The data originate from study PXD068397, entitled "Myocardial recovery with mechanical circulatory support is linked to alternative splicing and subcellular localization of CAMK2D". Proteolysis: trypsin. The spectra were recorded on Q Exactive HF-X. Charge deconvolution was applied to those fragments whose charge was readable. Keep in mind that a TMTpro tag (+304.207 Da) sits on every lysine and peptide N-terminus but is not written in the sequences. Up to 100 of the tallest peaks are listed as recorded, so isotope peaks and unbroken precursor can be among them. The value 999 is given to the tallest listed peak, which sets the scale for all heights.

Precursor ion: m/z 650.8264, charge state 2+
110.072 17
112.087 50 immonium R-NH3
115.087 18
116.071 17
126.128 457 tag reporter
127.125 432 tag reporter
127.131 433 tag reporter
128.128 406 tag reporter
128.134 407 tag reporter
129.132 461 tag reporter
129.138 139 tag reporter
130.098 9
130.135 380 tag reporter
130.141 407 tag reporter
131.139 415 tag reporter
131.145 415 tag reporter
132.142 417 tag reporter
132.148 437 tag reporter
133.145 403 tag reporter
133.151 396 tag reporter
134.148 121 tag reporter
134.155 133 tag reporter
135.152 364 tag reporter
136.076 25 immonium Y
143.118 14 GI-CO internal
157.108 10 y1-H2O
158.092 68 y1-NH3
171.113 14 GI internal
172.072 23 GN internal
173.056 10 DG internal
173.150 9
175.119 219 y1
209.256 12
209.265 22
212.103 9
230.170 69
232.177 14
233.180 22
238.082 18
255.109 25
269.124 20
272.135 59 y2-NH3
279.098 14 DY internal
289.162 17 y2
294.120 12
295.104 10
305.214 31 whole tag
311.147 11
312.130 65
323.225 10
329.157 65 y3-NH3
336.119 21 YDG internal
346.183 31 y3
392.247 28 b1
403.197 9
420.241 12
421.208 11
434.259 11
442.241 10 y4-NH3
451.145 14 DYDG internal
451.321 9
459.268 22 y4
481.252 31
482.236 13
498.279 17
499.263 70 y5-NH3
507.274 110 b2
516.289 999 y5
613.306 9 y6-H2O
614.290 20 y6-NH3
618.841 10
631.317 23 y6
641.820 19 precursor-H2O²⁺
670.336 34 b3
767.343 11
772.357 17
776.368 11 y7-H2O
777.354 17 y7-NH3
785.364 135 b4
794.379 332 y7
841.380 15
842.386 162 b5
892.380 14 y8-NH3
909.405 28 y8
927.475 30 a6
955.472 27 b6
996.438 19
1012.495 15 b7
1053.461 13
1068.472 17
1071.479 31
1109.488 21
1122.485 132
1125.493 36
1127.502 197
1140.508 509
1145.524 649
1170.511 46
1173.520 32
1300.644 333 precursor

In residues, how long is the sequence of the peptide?
9 residues.

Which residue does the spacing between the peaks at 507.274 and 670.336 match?
Spacing 163.062 -> tyrosine (Y), residue mass 163.063.

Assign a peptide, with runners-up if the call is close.
SDYDGIGNR
How sure: high, 99%

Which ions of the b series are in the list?
b1, b2, b3, b4, b5, b6 and b7.

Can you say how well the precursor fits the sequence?
Calculation gives m/z 650.8263, hence an error of +0.2 ppm.

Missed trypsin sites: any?
The peptide contains none.

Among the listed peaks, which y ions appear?
y1, y2, y3, y4, y5, y6, y7 and y8.